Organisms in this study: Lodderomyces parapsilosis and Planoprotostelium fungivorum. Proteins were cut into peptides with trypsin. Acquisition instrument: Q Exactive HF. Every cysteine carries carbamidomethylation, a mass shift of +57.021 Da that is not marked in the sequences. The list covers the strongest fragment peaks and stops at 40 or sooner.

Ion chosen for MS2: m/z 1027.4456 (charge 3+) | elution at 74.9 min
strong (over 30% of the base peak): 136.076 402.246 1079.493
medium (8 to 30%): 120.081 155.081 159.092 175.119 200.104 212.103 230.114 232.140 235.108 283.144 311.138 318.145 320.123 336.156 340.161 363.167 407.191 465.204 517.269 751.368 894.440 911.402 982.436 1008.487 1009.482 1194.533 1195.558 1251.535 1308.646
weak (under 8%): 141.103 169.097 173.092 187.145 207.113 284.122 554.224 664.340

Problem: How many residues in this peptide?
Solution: Its length is 28 residues.

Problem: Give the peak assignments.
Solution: 175.119 y(1), 232.140 y(2), 402.246 y(4), 517.269 y(5), 664.340 y(6), 751.368 y(7), 911.402 y(8), 982.436 y(9), 1079.493 y(10), 1194.533 y(11), 1251.535 y(12), 173.092 b(2), 336.156 b(3), 407.191 b(4), 155.081 b(2)-H2O, 318.145 b(3)-H2O, 141.103 internal PA-CO, 169.097 internal PA, 200.104 internal AQ, 207.113 internal YA-CO, 212.103 internal TQ-H2O, 230.114 internal TQ, 235.108 internal YA, 283.144 internal FY-CO, 284.122 internal DPA, 311.138 internal FY, 320.123 internal DGF, 363.167 internal YAQ, 120.081 immonium F, 136.076 immonium Y

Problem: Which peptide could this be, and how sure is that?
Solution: ATYAMDGFYAQFYATQGDPACSFDGIGR
Assignment confidence: 0.99

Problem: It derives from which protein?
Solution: glucan endo-1,3-beta-D-glucosidase (PROFUN_11813, A0A2P6MRH8, Planoprotostelium fungivorum), residues 482 to 509; it is shared, with other genes numbering 1.